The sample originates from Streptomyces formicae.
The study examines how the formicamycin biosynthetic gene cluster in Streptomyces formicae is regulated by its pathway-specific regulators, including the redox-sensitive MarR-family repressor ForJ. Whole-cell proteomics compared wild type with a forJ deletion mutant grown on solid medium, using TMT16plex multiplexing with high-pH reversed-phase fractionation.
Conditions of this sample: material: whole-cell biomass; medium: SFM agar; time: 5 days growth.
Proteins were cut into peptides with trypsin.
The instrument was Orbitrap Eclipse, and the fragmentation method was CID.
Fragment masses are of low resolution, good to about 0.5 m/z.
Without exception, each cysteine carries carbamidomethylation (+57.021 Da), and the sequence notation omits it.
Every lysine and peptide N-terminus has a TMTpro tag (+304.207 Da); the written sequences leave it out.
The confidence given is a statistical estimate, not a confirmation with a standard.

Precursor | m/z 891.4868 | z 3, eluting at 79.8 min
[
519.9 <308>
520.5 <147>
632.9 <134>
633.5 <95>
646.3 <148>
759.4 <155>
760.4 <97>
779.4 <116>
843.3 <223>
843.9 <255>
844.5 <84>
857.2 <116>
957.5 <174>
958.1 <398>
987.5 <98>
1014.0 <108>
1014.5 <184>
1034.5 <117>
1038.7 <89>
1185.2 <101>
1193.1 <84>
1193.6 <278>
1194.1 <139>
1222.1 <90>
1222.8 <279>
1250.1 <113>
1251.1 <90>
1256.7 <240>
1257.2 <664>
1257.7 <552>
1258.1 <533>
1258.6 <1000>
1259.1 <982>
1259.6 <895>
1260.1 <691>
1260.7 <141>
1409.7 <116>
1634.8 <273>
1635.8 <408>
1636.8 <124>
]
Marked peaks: y6 (646.3), y7 +L (759.4), y9 +VE (987.5), y14 (1634.8), b4 (1038.7), b4²⁺ (519.9), b6²⁺ +PE (632.9), b8²⁺ +YE (779.4), b9²⁺ +E (843.9), b11²⁺ +VE (957.5), b12²⁺ +L (1014.5), b16²⁺ (1193.6), b17²⁺ +I (1250.1), b7-H2O (1409.7), y7+i (760.4)
Possible peptides:
1) GMLKPEYEEVELGTAEIR - very strong
Modified residues: only the fixed ones | Molecular formula: C106[13C]14H196N24[15N]4O37S | Theoretical neutral mass: 2671.4388 Da | Error: -0.1 ppm | Explained intensity: 23% | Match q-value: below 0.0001 | Protein: Translation initiation factor IF-2 (infB, A0A291QGN2) | Position in protein: 508-525 | Species: Streptomyces formicae | Observed mass: 2671.439 Da | Order taken from the database: G1-K4, P5-E6, Y7-E8, V10-E11, G13-E16